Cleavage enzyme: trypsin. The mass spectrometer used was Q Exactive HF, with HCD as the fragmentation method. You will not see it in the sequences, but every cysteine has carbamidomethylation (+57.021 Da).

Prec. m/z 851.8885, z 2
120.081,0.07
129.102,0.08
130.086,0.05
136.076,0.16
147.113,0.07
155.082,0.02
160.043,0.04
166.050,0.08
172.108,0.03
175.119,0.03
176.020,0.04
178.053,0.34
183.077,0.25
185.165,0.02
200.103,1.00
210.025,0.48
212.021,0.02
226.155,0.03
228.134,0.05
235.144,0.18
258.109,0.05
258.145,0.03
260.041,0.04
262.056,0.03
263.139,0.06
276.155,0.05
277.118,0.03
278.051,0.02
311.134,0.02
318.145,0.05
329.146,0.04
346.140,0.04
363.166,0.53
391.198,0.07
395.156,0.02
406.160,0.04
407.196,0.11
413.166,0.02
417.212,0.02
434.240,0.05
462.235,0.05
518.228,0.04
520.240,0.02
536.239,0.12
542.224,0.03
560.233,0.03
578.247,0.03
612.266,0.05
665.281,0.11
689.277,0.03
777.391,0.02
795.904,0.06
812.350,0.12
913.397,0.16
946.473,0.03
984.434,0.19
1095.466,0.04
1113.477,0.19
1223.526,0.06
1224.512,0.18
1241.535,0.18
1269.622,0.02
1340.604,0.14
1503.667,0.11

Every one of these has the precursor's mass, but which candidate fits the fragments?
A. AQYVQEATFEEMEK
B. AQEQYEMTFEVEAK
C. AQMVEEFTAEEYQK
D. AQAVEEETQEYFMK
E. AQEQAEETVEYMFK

(A)
Matched b and y ions by option: 15 for A, 4 for B, 3 for C, 3 for D and 4 for E.

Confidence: secure
Assigned peaks:
147.113 y1
276.155 y2
407.196 y3
536.239 y4
665.281 y5
812.350 y6
913.397 y7
984.434 y8
1113.477 y9
1241.535 y10
1340.604 y11
1503.667 y12
200.103 b2
363.166 b3
462.235 b4
129.102 y1-H2O
130.086 y1-NH3
258.145 y2-H2O
518.228 y4-H2O
1095.466 y9-H2O
1223.526 y10-H2O
1224.512 y10-NH3
612.266 y10-H2O^2
183.077 b2-NH3
346.140 b3-NH3
172.108 a2
434.240 a4
228.134 int. VQ
235.144 int. YV-CO
258.109 int. QE
263.139 int. YV
277.118 int. FE
311.134 int. QEA-H2O
329.146 int. QEA
391.198 int. QYV
406.160 int. FEE
520.240 int. YVQE
120.081 F immonium
136.076 Y immonium